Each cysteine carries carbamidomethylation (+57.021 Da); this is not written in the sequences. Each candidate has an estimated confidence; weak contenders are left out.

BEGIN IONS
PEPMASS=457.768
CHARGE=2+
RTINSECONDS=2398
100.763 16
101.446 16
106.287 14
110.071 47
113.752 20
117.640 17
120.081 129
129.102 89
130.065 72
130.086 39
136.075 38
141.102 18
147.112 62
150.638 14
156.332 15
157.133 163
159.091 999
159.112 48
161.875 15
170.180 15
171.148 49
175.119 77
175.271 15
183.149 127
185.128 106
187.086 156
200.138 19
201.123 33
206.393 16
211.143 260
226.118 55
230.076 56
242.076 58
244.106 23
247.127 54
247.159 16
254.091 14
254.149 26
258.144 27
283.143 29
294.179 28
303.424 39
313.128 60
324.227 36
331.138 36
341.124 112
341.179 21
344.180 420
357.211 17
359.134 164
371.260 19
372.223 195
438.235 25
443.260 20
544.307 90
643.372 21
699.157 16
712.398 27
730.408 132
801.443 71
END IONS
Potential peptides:
1. LASVTAPQK, probability 99%
PTMs: none
Cleavages seen: 7 of 8
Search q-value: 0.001
Protein: Pigment epithelium-derived factor (SERPINF1, Q95121)
Protein positions: 124-132
Precursor neutral mass: 913.521 Da
Specificity: one end was not made by the enzyme
Annotation: {"y1+": 147.112, "y3+": 372.223, "y4+": 443.260, "y5+": 544.307, "y6+": 643.372, "y7+": 730.408, "y8+": 801.443, "b2+": 185.128, "y1-H2O+": 129.102, "y1-NH3+": 130.086, "y2-NH3+": 258.144, "y7-H2O+": 712.398, "b3-H2O+": 254.149, "a2+": 157.133}

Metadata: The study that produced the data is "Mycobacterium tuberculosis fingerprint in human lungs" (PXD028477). The study's record names Homo sapiens and Mycobacterium tuberculosis H37Rv. Experimental condition: material: exhaled breath condensate; extract: total protein, trypsin digest. Peptides were produced with trypsin as the protease. Mass spectrometer used: Q Exactive HF-X.